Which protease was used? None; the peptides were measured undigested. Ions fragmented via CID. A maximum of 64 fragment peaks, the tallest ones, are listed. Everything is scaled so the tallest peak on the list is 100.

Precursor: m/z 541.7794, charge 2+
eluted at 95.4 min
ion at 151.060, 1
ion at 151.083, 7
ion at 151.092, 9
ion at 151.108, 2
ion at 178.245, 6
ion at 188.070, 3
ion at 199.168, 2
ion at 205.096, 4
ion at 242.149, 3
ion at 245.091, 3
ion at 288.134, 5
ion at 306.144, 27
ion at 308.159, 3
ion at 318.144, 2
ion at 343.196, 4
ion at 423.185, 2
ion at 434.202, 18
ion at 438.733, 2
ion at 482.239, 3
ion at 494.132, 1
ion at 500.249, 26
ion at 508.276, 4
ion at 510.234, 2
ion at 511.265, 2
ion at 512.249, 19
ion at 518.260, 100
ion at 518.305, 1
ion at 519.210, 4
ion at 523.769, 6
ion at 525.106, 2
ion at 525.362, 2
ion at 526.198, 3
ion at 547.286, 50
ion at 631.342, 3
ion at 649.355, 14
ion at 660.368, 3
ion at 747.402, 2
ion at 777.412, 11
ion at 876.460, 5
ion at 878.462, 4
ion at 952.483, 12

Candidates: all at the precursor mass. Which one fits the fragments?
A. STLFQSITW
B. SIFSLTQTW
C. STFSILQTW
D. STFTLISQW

The answer is C. The counts of b and y ions that match are 4 for A, 6 for B, 10 for C and 3 for D.

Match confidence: 99%
What each peak is:
y(1)+	205.096
y(2)+	306.144
y(3)+	434.202
y(4)+	547.286
y(5)+	660.368
y(6)+	747.402
b(4)+	423.185
b(6)+	649.355
b(7)+	777.412
b(8)+	878.462
y(2)-H2O+	288.134
y(7)-H2O+	876.460
b(3)-H2O+	318.144
b(5)-H2O+	518.260
b(6)-H2O+	631.342
a(3)+	308.159
LQ internal	242.149
LQT internal	343.196